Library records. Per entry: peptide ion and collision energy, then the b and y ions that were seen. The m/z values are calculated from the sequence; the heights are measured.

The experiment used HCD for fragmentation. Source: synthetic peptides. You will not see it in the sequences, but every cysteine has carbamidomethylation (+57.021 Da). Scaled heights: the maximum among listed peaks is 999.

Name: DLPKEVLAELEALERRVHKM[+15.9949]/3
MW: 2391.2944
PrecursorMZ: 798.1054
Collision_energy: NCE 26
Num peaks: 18
166.053 89 y1
229.118 270 b2
294.148 25 y2
326.171 43 b3
421.743 258 y6(2+)
431.207 33 y3
454.266 129 b4
578.324 144 y9(2+)
583.309 121 b5
682.377 95 b6
699.388 165 y11(2+)
763.909 135 y12(2+)
799.428 406 y13(2+)
855.970 523 y14(2+)
905.504 559 y15(2+)
970.025 999 y16(2+)
1034.073 314 y17(2+)
1082.599 789 y18(2+)

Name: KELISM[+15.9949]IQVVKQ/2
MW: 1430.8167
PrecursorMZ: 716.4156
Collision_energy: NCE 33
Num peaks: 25
147.076 554 y1
258.145 290 b2
275.171 999 y2
359.694 25 b6(2+)
371.229 237 b3
374.240 221 y3
416.236 41 b7(2+)
473.308 89 y4
480.265 97 b8(2+)
484.313 239 b4
529.799 49 b9(2+)
571.345 34 b5
601.367 73 y5
714.451 43 y6
718.380 140 b6
831.464 134 b7
861.486 29 y7
948.518 152 y8
959.523 151 b8
1058.591 240 b9
1061.602 68 y9
1157.660 181 b10
1174.686 60 y10
1285.755 12 b11
1303.729 27 y11

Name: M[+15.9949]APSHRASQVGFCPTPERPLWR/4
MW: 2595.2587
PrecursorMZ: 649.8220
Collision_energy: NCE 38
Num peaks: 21
175.119 412 y1
219.080 191 b2
361.198 44 y2
364.222 147 y5(2+)
477.269 125 y7(2+)
569.775 42 b11(2+)
571.335 165 y4
576.320 337 y9(2+)
634.321 78 y16(3+)
656.335 182 y10(2+)
686.355 47 y17(3+)
729.869 112 y11(2+)
732.041 85 y18(3+)
758.380 389 y12(2+)
761.052 242 y19(3+)
793.403 999 y20(3+)
807.914 97 y13(2+)
817.082 133 y21(3+)
871.943 49 y14(2+)
915.459 79 y15(2+)
950.978 111 y16(2+)

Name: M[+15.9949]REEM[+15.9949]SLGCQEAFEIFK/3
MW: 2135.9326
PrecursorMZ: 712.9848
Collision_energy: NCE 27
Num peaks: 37
147.113 235 y1
294.181 562 y2
304.144 49 b2
355.136 267 b5(2+)
398.652 376 b6(2+)
407.265 285 y3
433.186 70 b3
455.194 143 b7(2+)
483.705 238 b8(2+)
506.261 73 y8(2+)
536.308 252 y4
562.229 166 b4
563.720 81 b9(2+)
586.276 241 y9(2+)
614.787 42 y10(2+)
627.749 114 b10(2+)
671.329 58 y11(2+)
683.376 443 y5
692.271 291 b11(2+)
709.264 316 b5
714.845 20 y12(2+)
727.789 110 b12(2+)
754.413 884 y6
796.296 985 b6
801.323 19 b13(2+)
865.845 98 b14(2+)
883.456 937 y7
909.380 786 b7
966.402 628 b8
1011.515 539 y8
1126.433 195 b9
1171.545 249 y9
1228.567 999 y10
1254.491 35 b10
1341.651 20 y11
1428.683 34 y12
1454.571 23 b12

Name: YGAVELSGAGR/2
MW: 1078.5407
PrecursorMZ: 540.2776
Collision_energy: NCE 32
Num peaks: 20
175.119 31 y1
221.092 615 b2
224.119 9 y5(2+)
232.140 35 y2
280.661 4 y6(2+)
292.129 721 b3
303.178 21 y3
345.182 5 y7(2+)
360.199 200 y4
391.198 65 b4
394.717 13 y8(2+)
447.231 522 y5
520.240 38 b5
560.315 577 y6
633.324 10 b6
689.358 999 y7
720.356 3 b7
788.426 385 y8
859.463 160 y9
916.485 272 y10